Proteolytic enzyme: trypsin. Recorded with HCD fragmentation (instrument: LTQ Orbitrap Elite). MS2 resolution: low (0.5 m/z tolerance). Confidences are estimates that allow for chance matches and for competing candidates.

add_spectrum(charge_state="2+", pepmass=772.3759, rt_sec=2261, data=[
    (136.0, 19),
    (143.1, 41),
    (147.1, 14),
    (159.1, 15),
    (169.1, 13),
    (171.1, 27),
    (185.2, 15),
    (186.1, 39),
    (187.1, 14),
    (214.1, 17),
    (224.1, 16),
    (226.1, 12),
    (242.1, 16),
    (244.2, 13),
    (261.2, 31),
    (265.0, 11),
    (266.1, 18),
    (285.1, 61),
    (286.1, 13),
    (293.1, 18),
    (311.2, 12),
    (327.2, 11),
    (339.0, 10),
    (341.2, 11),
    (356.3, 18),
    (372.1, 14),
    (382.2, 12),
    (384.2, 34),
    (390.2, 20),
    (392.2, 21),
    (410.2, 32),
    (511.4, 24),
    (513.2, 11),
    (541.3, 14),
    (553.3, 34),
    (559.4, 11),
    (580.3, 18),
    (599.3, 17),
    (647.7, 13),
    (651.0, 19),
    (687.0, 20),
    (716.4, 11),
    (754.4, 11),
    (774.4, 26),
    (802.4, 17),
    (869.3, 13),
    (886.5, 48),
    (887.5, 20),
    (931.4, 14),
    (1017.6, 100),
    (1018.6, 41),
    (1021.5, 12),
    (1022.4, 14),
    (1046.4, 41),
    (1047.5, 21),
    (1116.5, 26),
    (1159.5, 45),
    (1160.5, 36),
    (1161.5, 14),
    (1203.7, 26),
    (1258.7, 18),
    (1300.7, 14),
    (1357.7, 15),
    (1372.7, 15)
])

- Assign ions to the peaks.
  136.0: imm Y; 147.1: y1; 159.1: a2; 169.1: b2-H2O; 187.1: b2; 226.1: b3-H2O; 244.2: b3; 261.2: y2; 341.2: b4; 390.2: y3; 410.2: b5-H2O; 553.3: y4; 651.0: y11++; 716.4: y5; 886.5: y7; 887.5: y7 isotope; 1017.6: y8; 1018.6: y8 isotope; 1116.5: y9; 1203.7: y10; 1300.7: y11; 1357.7: y12

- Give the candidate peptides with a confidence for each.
  1) VSGPSVMLGYYENK, probability 99%

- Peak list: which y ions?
  y1, y2, y3, y4, y5, y7, y8, y9, y10, y11 and y12.